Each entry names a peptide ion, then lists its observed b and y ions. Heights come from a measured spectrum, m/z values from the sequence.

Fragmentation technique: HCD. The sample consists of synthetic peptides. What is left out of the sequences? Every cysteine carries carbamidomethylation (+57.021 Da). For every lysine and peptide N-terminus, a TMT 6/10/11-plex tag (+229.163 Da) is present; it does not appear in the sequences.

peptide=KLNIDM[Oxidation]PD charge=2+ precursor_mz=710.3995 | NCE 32
<peaks>
231.098   260 = y2
378.133   20 = y3
464.323   50 = b4++
521.837   1000 = b5++
587.428   50 = b1
595.354   180 = b6++
643.881   10 = b7++
700.512   20 = b2
814.555   40 = b3
927.639   20 = b4
1042.666   110 = b5
1189.702   20 = b6
</peaks>

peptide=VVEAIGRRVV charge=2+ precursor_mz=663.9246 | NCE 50
<peaks>
217.155   60 = y2
329.239   1000 = b1
373.256   380 = y3
428.307   390 = b2
477.800   40 = b7++
529.357   230 = y4
555.851   30 = b8++
557.350   910 = b3
586.378   40 = y5
628.387   680 = b4
741.471   160 = b5
770.500   90 = y7
798.492   90 = b6
899.542   30 = y8
998.611   30 = y9
1110.694   50 = b8
</peaks>

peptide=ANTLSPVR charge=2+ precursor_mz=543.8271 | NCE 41
<peaks>
175.119   1000 = y1
301.207   170 = b1
371.240   110 = y3
415.250   110 = b2
458.272   90 = y4
516.298   270 = b3
571.356   60 = y5
629.382   180 = b4
672.404   260 = y6
716.414   350 = b5
786.447   140 = y7
</peaks>

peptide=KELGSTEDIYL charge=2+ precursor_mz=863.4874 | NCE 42
<peaks>
295.165   80 = y2
487.308   100 = b5++
537.832   70 = b6++
587.428   70 = b1
602.353   150 = b7++
659.866   1000 = b8++
716.471   60 = b2
829.555   20 = b3
886.576   20 = b4
973.608   10 = b5
1203.698   10 = b7
1318.725   100 = b8
</peaks>

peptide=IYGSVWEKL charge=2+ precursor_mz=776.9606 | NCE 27
<peaks>
343.254   1000 = b1
489.360   400 = y2
506.318   370 = b2
563.339   100 = b3
605.837   40 = y8++
618.402   170 = y3
650.371   160 = b4
711.413   890 = b8++
749.440   310 = b5
804.482   370 = y4
903.550   80 = y5
935.519   90 = b6
990.582   80 = y6
1047.604   230 = y7
1064.561   190 = b7
1210.667   480 = y8
</peaks>

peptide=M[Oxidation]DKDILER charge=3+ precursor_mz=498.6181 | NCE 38
<peaks>
175.119   1000 = y1
304.162   30 = y2
417.246   40 = y3
425.249   30 = b3++
482.762   250 = b4++
492.233   20 = b2
501.811   270 = y6++
530.330   330 = y4
539.304   80 = b5++
559.324   180 = y7++
595.846   40 = b6++
645.357   20 = y5
660.368   40 = b7++
</peaks>

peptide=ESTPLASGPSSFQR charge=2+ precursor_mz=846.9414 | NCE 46
<peaks>
175.119   710 = y1
303.178   110 = y2
359.213   1000 = b1
446.245   710 = b2
450.246   120 = y3
537.278   90 = y4
547.292   760 = b3
624.310   40 = y5
644.345   40 = b4
721.363   90 = y6
757.429   350 = b5
778.384   110 = y7
828.466   200 = b6
865.416   110 = y8
915.498   90 = b7
936.453   120 = y9
972.520   80 = b8
1049.537   30 = y10
1146.590   140 = y11
1334.670   40 = y13
</peaks>

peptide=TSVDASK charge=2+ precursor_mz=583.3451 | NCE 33
<peaks>
331.218   310 = b1
376.276   150 = y1
418.250   190 = b2
463.308   150 = y2
517.318   200 = b3
534.345   1000 = y3
632.345   940 = b4
649.372   310 = y4
703.382   150 = b5
748.440   120 = y5
790.414   70 = b6
835.472   330 = y6
</peaks>